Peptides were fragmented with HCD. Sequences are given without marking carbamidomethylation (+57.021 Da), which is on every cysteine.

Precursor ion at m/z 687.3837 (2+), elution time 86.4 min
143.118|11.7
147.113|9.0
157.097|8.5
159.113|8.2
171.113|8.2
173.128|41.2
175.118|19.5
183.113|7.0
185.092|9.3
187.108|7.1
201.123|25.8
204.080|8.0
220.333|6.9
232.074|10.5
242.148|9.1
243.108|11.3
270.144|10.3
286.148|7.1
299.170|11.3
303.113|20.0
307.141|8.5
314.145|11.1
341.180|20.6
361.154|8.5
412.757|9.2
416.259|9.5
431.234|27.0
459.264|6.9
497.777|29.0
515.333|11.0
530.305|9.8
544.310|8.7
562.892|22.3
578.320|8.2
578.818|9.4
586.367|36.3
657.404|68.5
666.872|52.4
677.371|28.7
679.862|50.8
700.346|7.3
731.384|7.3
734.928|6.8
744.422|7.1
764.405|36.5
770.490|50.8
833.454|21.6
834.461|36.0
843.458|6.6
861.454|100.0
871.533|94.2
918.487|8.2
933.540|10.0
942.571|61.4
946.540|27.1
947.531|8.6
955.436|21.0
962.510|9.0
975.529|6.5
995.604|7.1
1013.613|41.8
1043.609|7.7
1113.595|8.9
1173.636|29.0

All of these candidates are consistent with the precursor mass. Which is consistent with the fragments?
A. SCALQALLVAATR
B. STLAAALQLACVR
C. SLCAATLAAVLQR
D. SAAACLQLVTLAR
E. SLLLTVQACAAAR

Answer: C
Matches (b and y ions) = 2 for A, 1 for B, 12 for C, 1 for D and 3 for E.

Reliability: near certain, 99%
Assigned peaks: 143.12 AV-CO internal | 171.11 AV internal | 173.13 a2+ | 175.12 y1+ | 183.11 b2-H2O+ | 201.12 b2+ | 204.08 CA-CO internal | 232.07 CA internal | 242.15 LQ internal | 286.15 y2-NH3+ | 303.11 CAA internal | 361.15 b3+ | 416.26 y3+ | 515.33 y4+ | 578.32 y11-H2O++ | 578.82 y11-NH3++ | 586.37 y5+ | 657.40 y6+ | 770.49 y7+ | 871.53 y8+ | 942.57 y9+ | 995.60 y10-H2O+ | 1013.61 y10+ | 1173.64 y11+